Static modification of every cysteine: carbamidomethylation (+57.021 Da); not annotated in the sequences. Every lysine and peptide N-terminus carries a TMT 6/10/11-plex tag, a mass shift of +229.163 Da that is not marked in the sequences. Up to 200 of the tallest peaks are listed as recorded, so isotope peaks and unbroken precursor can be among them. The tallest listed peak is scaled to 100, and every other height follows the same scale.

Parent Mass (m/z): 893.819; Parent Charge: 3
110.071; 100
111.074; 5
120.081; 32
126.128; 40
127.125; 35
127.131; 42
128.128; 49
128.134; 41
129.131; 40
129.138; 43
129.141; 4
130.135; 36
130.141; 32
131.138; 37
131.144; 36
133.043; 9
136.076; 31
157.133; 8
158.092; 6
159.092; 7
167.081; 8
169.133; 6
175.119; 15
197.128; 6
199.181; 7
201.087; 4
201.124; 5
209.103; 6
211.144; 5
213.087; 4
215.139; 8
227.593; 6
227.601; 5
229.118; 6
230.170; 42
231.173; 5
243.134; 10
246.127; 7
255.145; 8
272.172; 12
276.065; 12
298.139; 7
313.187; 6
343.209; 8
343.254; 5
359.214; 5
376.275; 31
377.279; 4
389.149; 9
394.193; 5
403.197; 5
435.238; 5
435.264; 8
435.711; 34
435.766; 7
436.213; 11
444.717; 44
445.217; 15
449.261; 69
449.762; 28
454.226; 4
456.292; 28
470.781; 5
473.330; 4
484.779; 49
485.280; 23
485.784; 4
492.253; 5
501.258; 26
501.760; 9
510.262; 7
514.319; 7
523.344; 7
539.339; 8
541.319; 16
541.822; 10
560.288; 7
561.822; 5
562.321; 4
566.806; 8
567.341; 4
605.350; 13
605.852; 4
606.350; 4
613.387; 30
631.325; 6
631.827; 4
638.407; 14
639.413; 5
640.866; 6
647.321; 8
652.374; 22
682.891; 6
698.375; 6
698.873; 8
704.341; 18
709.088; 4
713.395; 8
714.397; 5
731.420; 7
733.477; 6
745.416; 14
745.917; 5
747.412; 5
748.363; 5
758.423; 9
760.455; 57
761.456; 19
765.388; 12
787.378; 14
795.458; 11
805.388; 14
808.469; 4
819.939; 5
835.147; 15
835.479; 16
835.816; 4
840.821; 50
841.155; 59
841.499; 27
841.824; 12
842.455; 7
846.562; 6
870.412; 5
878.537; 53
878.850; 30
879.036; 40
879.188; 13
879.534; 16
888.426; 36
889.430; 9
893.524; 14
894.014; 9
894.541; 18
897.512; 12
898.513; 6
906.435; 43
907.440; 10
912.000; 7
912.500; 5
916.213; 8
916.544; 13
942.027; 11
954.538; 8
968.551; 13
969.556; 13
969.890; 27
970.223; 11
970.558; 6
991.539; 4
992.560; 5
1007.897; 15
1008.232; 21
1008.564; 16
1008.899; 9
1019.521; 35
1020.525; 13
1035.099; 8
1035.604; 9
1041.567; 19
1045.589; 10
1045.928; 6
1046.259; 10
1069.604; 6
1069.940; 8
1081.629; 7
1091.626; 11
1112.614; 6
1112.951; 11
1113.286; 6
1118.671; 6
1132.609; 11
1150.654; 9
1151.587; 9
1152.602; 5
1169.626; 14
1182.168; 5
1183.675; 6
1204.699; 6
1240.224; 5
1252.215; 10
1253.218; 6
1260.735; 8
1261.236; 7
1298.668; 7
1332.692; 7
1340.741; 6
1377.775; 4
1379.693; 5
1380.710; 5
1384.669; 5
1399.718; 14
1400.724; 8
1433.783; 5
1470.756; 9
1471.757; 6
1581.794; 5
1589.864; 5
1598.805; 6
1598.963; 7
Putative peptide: LGNVFHAIQATEQSIQAADLAPR
Probability correct: 99%
Other possibilities: -
PTMs: only the fixed ones
Monoisotopic mass: 2678.4343 Da
Bond coverage: 18 of 22
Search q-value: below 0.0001
Source protein: Peroxisomal membrane protein 11A (Pex11a, Q9Z211)
Protein positions: 61-83
Protein's organism: Mus musculus
Residues the ladder does not order: G2-N3, I15-Q16, A17-D19
Peaks accounted for: y1+ +R = 175.119 | y2+ +P = 272.172 | y3+ +A = 343.209 | y4+ +L = 456.292 | y7+ +AAD = 713.395 | y9+ +IQ = 954.538 | y10+ +S = 1041.567 | y11+ +Q = 1169.626 | y12+ +E = 1298.668 | y13+ +T = 1399.718 | y14+ +A = 1470.756 | y15+ +Q = 1598.805 | b1+ +L = 343.254 | b3+ +GN = 514.319 | b4+ +V = 613.387 | b5+ +F = 760.455 | b6+ +H = 897.512 | b6++ = 449.261 | b7+ +A = 968.551 | b7++ = 484.779 | b8+ +I = 1081.629 | b8++ = 541.319 | b9++ +Q = 605.350 | b10++ +A = 640.866 | b13++ +TEQ = 819.939 | y1-NH3+ = 158.092 | y2-NH3+ = 255.145 | y15-NH3+ = 1581.794 | internal AIQ = 313.187 | immonium H = 110.071 | immonium F = 120.081 | cleaved tag = 230.170 | tag reporter = 126.128 | tag reporter = 127.125 | tag reporter = 127.131 | tag reporter = 128.128 | tag reporter = 128.134 | tag reporter = 129.131 | tag reporter = 129.138 | tag reporter = 129.141 | tag reporter = 130.135 | tag reporter = 130.141 | tag reporter = 131.138 | tag reporter = 131.144 | immonium H 13C = 111.074 | cleaved tag 13C = 231.173 | b6++ 13C = 449.762 | b7++ 13C = 485.280 | b7++ 13C2 = 485.784 | b8++ 13C = 541.822 | b9++ 13C = 605.852 | b9++ 13C2 = 606.350 | y7+ 13C = 714.397 | b5+ 13C = 761.456 | b6+ 13C = 898.513 | b7+ 13C = 969.556 | b7+ 13C2 = 970.558 | y13+ 13C = 1400.724 | y14+ 13C = 1471.757

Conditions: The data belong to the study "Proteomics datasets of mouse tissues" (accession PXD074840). Sample origin: Mus musculus. Conditions of this sample: strain: C57BL/6N; sex: male and female mixed in TMT set. enzyme=trypsin. The instrument was Orbitrap Exploris 240, and the fragmentation method was HCD.